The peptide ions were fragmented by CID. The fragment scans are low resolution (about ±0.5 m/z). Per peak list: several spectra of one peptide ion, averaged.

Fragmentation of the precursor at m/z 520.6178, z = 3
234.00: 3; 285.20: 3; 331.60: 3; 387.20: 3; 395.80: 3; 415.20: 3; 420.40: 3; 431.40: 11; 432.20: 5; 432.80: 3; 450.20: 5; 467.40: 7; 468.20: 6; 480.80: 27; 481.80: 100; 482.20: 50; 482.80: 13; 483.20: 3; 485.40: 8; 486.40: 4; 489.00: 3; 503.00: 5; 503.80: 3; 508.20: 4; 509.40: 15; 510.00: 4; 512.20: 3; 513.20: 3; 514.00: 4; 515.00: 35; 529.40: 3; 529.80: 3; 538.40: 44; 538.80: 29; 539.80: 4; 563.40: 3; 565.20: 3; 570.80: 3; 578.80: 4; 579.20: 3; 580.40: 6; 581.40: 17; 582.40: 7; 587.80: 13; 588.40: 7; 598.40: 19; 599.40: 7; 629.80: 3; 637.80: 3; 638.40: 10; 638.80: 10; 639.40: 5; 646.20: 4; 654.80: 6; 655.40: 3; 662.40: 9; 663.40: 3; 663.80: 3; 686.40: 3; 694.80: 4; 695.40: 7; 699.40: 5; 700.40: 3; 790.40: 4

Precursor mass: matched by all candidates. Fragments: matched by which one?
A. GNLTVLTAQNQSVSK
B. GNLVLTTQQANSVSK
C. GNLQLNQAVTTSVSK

Choose A, GNLTVLTAQNQSVSK. b and y ions matched in the spectrum: 16 for A, 10 for B and 5 for C.

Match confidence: 99%
Labelled peaks:
| m/z | ion |
|---|---|
| 285.20 | b3 |
| 420.40 | y4 |
| 431.40 | y8 2+ |
| 481.80 | y9 2+ |
| 485.40 | b5 |
| 515.00 | prec-H2O 3+ |
| 538.40 | y10 2+ |
| 581.40 | b6-NH3 |
| 582.40 | b6-NH3 iso1 |
| 587.80 | y11 2+ |
| 598.40 | b6 |
| 599.40 | b6 iso1 |
| 638.80 | y12 2+ |
| 662.40 | y6 |
| 663.40 | y6 iso1 |
| 699.40 | b7 |
| 700.40 | b7 iso1 |
| 790.40 | y7 |